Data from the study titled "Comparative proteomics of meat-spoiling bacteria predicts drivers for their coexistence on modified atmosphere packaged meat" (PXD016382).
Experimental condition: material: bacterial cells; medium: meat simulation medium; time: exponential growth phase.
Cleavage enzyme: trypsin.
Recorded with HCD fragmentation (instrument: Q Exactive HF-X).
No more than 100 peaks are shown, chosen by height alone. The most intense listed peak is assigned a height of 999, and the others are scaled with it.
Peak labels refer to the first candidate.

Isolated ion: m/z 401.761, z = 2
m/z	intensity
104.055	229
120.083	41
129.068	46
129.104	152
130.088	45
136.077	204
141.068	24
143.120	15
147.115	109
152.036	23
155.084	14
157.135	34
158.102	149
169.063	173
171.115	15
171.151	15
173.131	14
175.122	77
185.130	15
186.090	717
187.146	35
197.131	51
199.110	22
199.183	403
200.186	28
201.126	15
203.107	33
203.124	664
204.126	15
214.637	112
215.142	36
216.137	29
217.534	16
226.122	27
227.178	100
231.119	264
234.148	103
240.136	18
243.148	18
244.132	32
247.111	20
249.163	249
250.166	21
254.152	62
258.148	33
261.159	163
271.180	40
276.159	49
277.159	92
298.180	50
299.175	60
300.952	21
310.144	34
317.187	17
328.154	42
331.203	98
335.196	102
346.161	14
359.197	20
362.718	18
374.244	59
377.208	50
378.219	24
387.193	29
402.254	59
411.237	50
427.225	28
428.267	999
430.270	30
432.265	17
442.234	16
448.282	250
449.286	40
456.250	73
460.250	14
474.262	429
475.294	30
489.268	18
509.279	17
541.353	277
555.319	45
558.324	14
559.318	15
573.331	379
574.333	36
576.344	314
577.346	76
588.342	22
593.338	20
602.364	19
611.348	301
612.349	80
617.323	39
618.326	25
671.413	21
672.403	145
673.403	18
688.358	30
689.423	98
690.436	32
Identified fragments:
| m/z | ion |
|---|---|
| 147.12 | y1 |
| 234.15 | y2 |
| 475.29 | y5 |
| 576.34 | y6 |
| 689.42 | y7 |
| 227.18 | b2 |
| 129.10 | y1-H2O |
| 130.09 | y1-NH3 |
| 216.14 | y2-H2O |
| 559.32 | y6-NH3 |
| 671.41 | y7-H2O |
| 672.40 | y7-NH3 |
| 199.18 | a2 |
| 200.19 | a2 isotope |
| 577.35 | y6 isotope |
| 673.40 | y7-NH3 isotope |
Putative peptide: LLTAVASK
Est. probability: 95%
PTMs: none
Elemental formula: C36H67N9O11
Monoisotopic mass: 801.4960 Da
Cleavages seen: 5 of 7
Protein: ABC transporter substrate-binding protein (BTBSAS_30005, A0A1D2K3Y3)
Position in protein: 77-84
Protein's organism: Brochothrix thermosphacta
Residues whose order the peaks leave open: A4-A6